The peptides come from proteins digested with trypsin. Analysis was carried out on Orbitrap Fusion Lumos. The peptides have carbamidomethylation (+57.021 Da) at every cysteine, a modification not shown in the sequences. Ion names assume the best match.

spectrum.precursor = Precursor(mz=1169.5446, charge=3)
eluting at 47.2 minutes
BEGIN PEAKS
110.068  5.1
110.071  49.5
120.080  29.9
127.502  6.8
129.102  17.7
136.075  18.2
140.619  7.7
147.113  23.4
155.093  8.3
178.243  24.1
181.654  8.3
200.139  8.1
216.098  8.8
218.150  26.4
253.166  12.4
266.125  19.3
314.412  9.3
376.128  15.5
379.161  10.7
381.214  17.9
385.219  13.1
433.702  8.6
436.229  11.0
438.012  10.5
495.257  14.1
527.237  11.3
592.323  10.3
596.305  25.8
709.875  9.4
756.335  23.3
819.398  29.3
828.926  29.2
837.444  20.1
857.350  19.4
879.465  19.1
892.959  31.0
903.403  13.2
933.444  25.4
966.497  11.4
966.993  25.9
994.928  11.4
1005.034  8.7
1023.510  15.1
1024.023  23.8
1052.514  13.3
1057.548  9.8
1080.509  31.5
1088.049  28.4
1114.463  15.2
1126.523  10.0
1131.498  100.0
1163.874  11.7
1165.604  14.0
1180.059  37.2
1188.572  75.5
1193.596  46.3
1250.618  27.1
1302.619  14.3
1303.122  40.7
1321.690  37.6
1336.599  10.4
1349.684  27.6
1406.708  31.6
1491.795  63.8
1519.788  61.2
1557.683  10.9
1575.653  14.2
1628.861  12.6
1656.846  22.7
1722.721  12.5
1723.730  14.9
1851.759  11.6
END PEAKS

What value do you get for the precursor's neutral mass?
Multiplying (m/z − 1.00728) by 3 gives a neutral mass of 3505.612 Da.

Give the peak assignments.
147.113 y1 +K, 218.150 y2 +A, 381.214 y3 +Y, 495.257 y4 +N, 596.305 y5 +T, 756.335 y6 +C, 903.403 y7 +F, 1131.498 y9 +PM, 1575.653 y13, 1722.721 y14 +F, 385.219 b3 +LRD, 819.398 b7, 933.444 b8 +N, 1080.509 b9 +F, 1193.596 b10 +I, 1250.618 b11 +G, 1349.684 b12 +V, 1406.708 b13 +G, 1519.788 b14 +I, 1656.846 b15 +H, 828.926 b15(2+), 892.959 b16(2+) +Q, 966.497 b17(2+) +F, 1023.510 b18(2+) +N, 1188.572 b21(2+) +QSD, 1302.619 b23(2+) +PM, 129.102 y1-H2O, 200.139 y2-H2O, 1114.463 y9-NH3, 253.166 b2-NH3, 1180.059 b21-NH3(2+), 1052.514 a9, 1165.604 a10, 1321.690 a12, 1491.795 a14, 1628.861 a15, 1163.874 parent-NH3(3+), 216.098 int(QS), 266.125 int(HQ), 376.128 int(CTN), 379.161 int(TNY), 436.229 int(GIHQ), 527.237 int(HQFN), 110.071 Imm-H, 120.080 Imm-F, 136.075 Imm-Y, 966.993 b17(2+) iso1, 1303.122 b23(2+) iso1, 1723.730 y14 iso1

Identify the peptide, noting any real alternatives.
LRDTFGENFIGVGIHQFNQSDPMFCTNYAK
Probability correct: 99%
Not ruled out: none close

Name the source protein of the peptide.
Hemin-binding protein (CUC04_01960, A0A2G9IES4), residues 371 to 400 (not unique: other genes encoding it, 3).

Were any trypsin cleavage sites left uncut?
Cleavage did not occur after R2; the total is 1.

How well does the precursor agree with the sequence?
m/z (calc) = 1169.5467; error = -1.8 ppm.

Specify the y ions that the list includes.
y1, y2, y3, y4, y5, y6, y7, y9, y13 and y14.